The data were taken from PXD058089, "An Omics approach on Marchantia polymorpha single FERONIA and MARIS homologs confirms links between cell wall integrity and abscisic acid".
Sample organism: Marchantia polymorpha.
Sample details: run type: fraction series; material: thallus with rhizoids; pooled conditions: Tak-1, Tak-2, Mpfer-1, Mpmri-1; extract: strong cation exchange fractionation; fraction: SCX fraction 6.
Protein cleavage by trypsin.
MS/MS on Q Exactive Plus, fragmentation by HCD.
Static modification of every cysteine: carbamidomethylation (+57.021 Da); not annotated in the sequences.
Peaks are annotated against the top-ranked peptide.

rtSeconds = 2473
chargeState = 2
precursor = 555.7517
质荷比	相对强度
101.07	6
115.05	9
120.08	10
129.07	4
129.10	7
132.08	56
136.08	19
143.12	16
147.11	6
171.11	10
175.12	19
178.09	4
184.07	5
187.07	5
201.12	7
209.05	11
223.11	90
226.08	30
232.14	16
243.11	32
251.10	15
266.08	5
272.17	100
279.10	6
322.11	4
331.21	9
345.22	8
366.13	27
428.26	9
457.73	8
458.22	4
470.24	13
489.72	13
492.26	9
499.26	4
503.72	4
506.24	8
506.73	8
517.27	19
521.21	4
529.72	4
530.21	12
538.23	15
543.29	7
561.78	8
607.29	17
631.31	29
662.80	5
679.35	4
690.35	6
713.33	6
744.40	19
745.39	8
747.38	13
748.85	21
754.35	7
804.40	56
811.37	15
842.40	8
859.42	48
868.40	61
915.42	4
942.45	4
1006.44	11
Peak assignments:
y1: 175.12
y2: 232.14
y3: 345.22
y4: 492.26
y5: 607.29
y6: 754.35
y7: 811.37
y8: 868.40
b2: 243.11
y4-CH4SO: 428.26
y5-CH4SO: 543.29
y7-CH4SO: 747.38
y8-CH4SO: 804.40
y9-H2O²⁺: 489.72
b2-NH3: 226.08
immonium Q: 101.07
immonium F: 120.08
Suggested sequence: NQGGFDM[Oxidation]LGR (confidence 0.99)
Monoisotopic mass: 1109.4924 Da; Error: -3.2 ppm; Intensity explained: 32%; Cleavages seen: 8 of 9; Organism: Marchantia polymorpha; Neutral mass: 1109.489 Da; Stretches of unproven order: N1-Q2